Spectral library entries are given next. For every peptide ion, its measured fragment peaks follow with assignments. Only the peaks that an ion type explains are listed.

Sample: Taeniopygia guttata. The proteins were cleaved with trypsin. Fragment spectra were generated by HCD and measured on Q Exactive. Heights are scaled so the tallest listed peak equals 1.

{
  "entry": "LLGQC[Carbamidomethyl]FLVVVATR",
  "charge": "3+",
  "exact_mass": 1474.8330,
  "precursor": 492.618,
  "peaks": [[112.0871,0.044,"imm(R-NH3)"],[120.0809,0.806,"imm(F)"],[133.0426,0.047,"imm(C(cam))"],[158.0926,0.041,"y1-NH3"],[171.1489,0.368,"int. VV-CO"],[175.1181,0.197,"y1"],[185.1644,0.123,"int. LV-CO"],[186.0873,0.058,"int. GQ"],[199.1436,0.164,"int. VV"],[199.1808,0.508,"a2"],[213.1590,0.047,"int. LV"],[227.1752,0.306,"b2"],[258.1559,1.000,"y2-H2O"],[276.1676,0.034,"y2"],[299.1695,0.042,"int. LGQ"],[308.1064,0.057,"int. C[Carbamidomethyl]F"],[329.1924,0.361,"y3-H2O"],[330.1807,0.033,"y3-NH3"],[346.1171,0.047,"int. GQC[Carbamidomethyl]"],[347.2031,0.589,"y3"],[412.2546,0.036,"b4"],[421.1907,0.281,"int. C[Carbamidomethyl]FL"],[428.2607,0.305,"y4-H2O"],[446.2722,0.831,"y4"],[545.3411,0.841,"y5"],[572.2848,0.222,"b5"],[626.3954,0.136,"y6-H2O"],[644.4084,0.460,"y6"],[702.3291,0.054,"b6-NH3"],[719.3525,0.292,"b6"],[757.4897,0.125,"y7"],[832.4406,0.117,"b7"],[904.5594,0.036,"y8"]]
}
Assignment confidence: firm, 99%

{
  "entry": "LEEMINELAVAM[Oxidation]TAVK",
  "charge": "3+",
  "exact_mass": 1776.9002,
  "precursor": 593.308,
  "peaks": [[129.1022,1.000,"y1-H2O"],[130.0864,0.586,"y1-NH3"],[147.1128,0.859,"y1"],[201.1226,0.186,"y4-NH3^2"],[215.1394,0.587,"a2"],[242.1493,0.167,"int. AVA"],[243.1334,0.487,"b2"],[246.1806,0.118,"y2"],[317.2179,0.145,"y3"],[357.1772,0.180,"int. INE"],[372.1764,0.405,"b3"],[503.2144,0.340,"b4"],[565.3000,0.291,"y5"],[572.3373,0.314,"y6-CH4SO"],[636.3372,0.780,"y6"],[671.4088,0.389,"y7-CH4SO"],[735.4069,0.717,"y7"],[806.4444,0.947,"y8"],[842.3511,0.123,"b7-NH3"],[859.3809,0.598,"b7"]]
}
Assignment confidence: firm, 99%